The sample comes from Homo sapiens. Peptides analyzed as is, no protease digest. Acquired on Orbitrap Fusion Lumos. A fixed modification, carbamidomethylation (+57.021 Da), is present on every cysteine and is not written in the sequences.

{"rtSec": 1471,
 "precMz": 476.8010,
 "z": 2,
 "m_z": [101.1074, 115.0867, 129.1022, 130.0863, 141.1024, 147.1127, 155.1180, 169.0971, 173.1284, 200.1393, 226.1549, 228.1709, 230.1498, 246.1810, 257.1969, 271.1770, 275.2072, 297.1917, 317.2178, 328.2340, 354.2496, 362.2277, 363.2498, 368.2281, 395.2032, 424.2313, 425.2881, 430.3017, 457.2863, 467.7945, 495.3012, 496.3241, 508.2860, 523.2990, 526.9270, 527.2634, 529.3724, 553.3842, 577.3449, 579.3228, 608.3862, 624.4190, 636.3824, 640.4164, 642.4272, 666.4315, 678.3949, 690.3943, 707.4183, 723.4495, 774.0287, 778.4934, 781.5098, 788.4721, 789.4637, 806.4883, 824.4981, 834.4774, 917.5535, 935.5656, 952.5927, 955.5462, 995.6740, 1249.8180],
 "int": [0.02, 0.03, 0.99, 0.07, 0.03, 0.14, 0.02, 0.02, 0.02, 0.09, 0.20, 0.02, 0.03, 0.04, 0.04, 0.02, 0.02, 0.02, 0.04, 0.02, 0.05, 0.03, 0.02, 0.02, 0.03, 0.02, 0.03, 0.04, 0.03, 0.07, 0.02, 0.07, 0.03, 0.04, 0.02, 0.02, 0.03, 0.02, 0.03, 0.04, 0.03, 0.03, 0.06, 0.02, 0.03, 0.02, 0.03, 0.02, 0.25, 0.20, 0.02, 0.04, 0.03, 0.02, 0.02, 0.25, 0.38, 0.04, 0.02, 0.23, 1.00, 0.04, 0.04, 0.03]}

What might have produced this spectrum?
KTGHVIAVK
Reliability: 99%

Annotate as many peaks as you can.
101.1074  a1
129.1022  y1-H2O
130.0863  y1-NH3
147.1127  y1
228.1709  y2-H2O
230.1498  b2
246.1810  y2
317.2178  y3
362.2277  y7++
395.2032  internal-TGHV
424.2313  b4
430.3017  y4
467.7945  precursor-H2O++
495.3012  a5
523.2990  b5
529.3724  y5
608.3862  a6
636.3824  b6
666.4315  y6
690.3943  b7-NH3
707.4183  b7
723.4495  y7
778.4934  a8
788.4721  b8-H2O
789.4637  b8-NH3
806.4883  b8
824.4981  y8
952.5927  precursor

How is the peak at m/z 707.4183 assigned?
That peak, m/z 707.4183, is b7: the first 7 residues (KTGHVIA), charge 1+.